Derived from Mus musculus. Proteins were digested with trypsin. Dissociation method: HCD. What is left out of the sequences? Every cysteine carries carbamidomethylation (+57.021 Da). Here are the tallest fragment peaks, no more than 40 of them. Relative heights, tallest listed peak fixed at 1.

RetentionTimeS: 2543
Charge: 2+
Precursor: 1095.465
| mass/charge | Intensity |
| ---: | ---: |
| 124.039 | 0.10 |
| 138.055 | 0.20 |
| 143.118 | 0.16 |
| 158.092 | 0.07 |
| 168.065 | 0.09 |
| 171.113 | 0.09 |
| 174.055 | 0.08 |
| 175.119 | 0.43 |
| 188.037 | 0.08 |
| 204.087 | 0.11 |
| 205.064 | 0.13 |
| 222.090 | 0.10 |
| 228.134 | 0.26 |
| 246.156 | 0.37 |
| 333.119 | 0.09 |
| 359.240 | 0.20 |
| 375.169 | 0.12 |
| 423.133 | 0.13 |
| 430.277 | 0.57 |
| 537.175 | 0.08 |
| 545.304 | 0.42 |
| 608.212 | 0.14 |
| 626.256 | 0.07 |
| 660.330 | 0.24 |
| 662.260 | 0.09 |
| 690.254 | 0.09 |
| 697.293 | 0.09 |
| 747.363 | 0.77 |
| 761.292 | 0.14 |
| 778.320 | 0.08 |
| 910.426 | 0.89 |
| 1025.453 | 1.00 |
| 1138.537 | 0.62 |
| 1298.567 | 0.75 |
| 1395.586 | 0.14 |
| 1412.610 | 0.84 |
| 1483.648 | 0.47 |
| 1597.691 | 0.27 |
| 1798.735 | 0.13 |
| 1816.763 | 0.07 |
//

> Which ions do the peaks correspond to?
143.118 [a2], 158.092 [y1-17], 171.113 [b2], 175.119 [y1], 205.064 [internal GM(ox)], 228.134 [b3], 246.156 [y2], 333.119 [internal W(diox)N], 359.240 [y3], 375.169 [b4], 423.133 [internal GM(ox)W(diox)], 430.277 [y4], 537.175 [internal GM(ox)W(diox)N], 545.304 [y5], 660.330 [y6], 690.254 [b6-17], 747.363 [y7], 761.292 [b7-17], 778.320 [b7], 910.426 [y8], 1025.453 [y9], 1138.537 [y10], 1298.567 [y11], 1395.586 [y12-17], 1412.610 [y12], 1483.648 [y13], 1597.691 [y14], 1798.735 [y15-17]

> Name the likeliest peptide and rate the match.
1. GIGM(ox)W(diox)NANCLDYSDDALAR - fairly confident